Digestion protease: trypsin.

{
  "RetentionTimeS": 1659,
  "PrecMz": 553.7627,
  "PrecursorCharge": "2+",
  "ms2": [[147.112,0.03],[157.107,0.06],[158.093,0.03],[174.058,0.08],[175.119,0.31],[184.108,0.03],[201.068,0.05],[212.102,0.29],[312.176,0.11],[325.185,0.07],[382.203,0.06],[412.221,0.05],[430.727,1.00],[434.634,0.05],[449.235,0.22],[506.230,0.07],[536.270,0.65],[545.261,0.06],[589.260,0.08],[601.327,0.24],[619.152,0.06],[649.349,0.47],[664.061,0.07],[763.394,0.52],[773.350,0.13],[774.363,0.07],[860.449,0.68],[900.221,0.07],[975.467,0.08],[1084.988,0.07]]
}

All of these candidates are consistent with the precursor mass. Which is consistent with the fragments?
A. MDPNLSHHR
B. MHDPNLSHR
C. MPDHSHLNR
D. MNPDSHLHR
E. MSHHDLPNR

A: MDPNLSHHR. A count of matched b and y ions gives 11 for A, 3 for B, 4 for C, 5 for D and 2 for E.

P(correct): 99%
Marked peaks: 157.107 = y1-H2O, 158.093 = y1-NH3, 175.119 = y1, 184.108 = int(PN-CO), 212.102 = int(PN), 312.176 = y2, 325.185 = y5^2, 382.203 = y6^2, 412.221 = int(PNLS), 430.727 = y7^2, 449.235 = y3, 536.270 = y4, 649.349 = y5, 763.394 = y6, 860.449 = y7, 975.467 = y8